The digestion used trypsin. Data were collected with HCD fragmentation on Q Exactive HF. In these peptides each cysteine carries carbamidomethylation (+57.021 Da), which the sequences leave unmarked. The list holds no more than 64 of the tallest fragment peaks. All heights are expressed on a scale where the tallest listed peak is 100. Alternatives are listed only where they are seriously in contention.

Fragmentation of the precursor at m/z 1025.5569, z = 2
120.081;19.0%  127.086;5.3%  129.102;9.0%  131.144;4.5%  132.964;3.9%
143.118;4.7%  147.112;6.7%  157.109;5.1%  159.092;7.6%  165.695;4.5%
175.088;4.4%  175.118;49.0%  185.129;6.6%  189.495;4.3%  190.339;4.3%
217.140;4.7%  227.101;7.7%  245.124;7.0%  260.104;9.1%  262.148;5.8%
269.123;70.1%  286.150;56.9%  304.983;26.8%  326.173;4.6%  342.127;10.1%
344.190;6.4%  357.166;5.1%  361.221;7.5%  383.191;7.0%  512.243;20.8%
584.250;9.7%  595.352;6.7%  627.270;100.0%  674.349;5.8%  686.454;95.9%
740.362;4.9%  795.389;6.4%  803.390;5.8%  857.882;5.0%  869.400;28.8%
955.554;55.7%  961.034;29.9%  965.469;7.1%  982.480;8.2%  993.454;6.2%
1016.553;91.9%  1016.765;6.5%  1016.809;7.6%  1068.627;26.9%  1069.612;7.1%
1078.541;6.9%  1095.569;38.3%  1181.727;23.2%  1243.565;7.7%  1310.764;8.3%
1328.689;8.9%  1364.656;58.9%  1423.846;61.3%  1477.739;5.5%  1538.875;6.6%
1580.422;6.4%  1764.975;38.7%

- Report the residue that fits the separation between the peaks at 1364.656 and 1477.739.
  The observed gap, 113.083, agrees with the residue mass of leucine or isoleucine (L/I), 113.084.

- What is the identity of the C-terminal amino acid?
  Residue: arginine (R).

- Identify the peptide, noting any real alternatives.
  ERPEDLELLPGDLLVVSR
Confidence: confident, 99%

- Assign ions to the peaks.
  175.12 is y1, 262.15 is y2, 361.22 is y3, 686.45 is y6, 955.55 is y9, 1068.63 is y10, 1181.73 is y11, 1310.76 is y12, 1423.85 is y13, 1538.88 is y14, 1764.98 is y16, 961.03 is y17++, 286.15 is b2, 512.24 is b4, 627.27 is b5, 740.36 is b6, 869.40 is b7, 982.48 is b8, 1095.57 is b9, 1364.66 is b12, 1477.74 is b13, 157.11 is y1-H2O, 245.12 is y2-NH3, 344.19 is y3-NH3, 269.12 is b2-NH3, 965.47 is b8-NH3, 1078.54 is b9-NH3, 1016.55 is prec-H2O++, 227.10 is int PE, 342.13 is int PED, 383.19 is int LPGD, 584.25 is int PEDLE

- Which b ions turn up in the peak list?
  b2, b4, b5, b6, b7, b8, b9, b12 and b13.

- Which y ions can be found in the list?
  y1, y2, y3, y6, y9, y10, y11, y12, y13, y14, y16 and y17.

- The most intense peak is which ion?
  mz=627.270; ion=b5; description=the first 5 residues (ERPED), charge 1+

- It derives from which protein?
  Phosphatidylinositol 3-kinase regulatory subunit beta (Pik3r2, O08908), residues 18 to 35.